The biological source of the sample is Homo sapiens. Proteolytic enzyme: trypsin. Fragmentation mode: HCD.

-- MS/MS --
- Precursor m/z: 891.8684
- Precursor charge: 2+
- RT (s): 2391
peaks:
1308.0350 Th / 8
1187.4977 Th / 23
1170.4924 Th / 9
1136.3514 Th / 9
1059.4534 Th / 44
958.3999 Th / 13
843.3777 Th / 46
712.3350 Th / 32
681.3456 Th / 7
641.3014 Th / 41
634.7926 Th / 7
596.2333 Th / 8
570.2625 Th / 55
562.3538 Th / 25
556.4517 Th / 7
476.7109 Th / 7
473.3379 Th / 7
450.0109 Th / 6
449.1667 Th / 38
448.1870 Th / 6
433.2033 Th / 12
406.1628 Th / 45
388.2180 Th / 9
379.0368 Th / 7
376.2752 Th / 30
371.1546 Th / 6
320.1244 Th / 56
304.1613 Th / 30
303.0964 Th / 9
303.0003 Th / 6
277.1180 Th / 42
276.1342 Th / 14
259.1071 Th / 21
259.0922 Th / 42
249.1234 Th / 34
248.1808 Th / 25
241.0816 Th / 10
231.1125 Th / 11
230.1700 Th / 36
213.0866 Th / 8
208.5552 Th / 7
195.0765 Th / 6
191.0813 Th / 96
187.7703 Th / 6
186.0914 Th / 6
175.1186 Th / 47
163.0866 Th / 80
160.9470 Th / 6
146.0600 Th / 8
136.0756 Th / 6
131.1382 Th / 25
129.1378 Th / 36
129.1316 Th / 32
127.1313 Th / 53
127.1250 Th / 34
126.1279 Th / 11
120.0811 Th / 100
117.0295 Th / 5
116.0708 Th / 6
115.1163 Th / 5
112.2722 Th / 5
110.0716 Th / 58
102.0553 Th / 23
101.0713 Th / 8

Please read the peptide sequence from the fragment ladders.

The precursor ion at m/z 891.8684 carries charge 2+, so its neutral mass is 1781.722 Da.

y ladder (C-terminus first), start = water + proton (19.018):
y1 175.1186: +156.1008 = R
y2 304.1613: +129.0427 = E
y3 433.2033: +129.0420 = E
y4 570.2625: +137.0592 = H
y5 641.3014: +71.0389 = A
y6 712.3350: +71.0336 = A
y7 843.3777: +131.0427 = M
y8 958.3999: +115.0222 = D
y9 1059.4534: +101.0535 = T
Last y ion to MH+: 723.28 = a gap that this step does not resolve

b ladder (N-terminus first), start = proton (1.007):
b1 191.0813: +190.0740 = F with the terminal +43.01
b2 320.1244: +129.0431 = E
b3 449.1667: +129.0423 = E
b4 596.2333: +147.0666 = F

Across the two ladders, b 596.2333 to the complement of y 1059.4534: 128.05 = Q

It matches [Carbamyl]-FEEFQTDMAAHEER, which is 1781.732 Da by calculation.

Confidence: fairly high
Labelled peaks: 101.0713 Imm-Q, 102.0553 Imm-E, 110.0716 Imm-H, 120.0811 Imm-F, 163.0866 a(1), 175.1186 y(1), 191.0813 b(1), 241.0816 internal EE-H2O, 249.1234 internal EF-CO, 259.0922 internal EE, 259.1071 internal EF-H2O, 276.1342 internal FQ, 277.1180 internal EF, 304.1613 y(2), 320.1244 b(2), 406.1628 internal EEF, 433.2033 y(3), 449.1667 b(3), 570.2625 y(4), 596.2333 b(4), 641.3014 y(5), 712.3350 y(6), 843.3777 y(7), 958.3999 y(8), 1059.4534 y(9), 1170.4924 y(10)-NH3